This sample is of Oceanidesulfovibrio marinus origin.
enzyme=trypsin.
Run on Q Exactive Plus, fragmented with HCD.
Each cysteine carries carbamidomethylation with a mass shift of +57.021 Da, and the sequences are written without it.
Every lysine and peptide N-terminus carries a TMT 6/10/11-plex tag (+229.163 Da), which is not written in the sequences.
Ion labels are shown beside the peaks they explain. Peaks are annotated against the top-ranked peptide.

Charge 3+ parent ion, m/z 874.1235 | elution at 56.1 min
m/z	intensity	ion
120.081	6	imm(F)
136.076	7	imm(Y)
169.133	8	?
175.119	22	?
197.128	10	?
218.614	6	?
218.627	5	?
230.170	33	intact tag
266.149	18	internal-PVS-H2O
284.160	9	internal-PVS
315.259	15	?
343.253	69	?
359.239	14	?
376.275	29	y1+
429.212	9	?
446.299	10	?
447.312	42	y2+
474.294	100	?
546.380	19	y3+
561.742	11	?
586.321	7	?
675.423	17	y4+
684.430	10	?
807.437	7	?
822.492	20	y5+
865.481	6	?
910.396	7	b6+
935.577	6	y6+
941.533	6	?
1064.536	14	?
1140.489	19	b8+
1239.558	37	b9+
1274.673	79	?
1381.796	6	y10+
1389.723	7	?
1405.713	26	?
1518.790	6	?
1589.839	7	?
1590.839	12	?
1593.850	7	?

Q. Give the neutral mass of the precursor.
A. 2619.349 Da, the result of (m/z minus 1.00728) times 3.

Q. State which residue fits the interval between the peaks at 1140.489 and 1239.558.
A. The gap amounts to 99.069; the matching residue is valine (V) at residue mass 99.068.

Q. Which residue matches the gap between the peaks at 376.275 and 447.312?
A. The difference is 71.037, which corresponds to alanine (A), residue mass 71.037.

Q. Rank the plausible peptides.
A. {"SYEEGDTEVPVSYLFEVAK": "99%"}

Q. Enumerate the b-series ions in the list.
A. b6, b8 and b9.

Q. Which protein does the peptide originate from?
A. DNA-binding protein (DQK91_21305, A0A6P1Z9X6), residues 76 to 94.

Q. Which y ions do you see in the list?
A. y1, y2, y3, y4, y5, y6 and y10.

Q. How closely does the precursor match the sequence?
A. Calculated m/z 874.1193 implies an error of +4.8 ppm.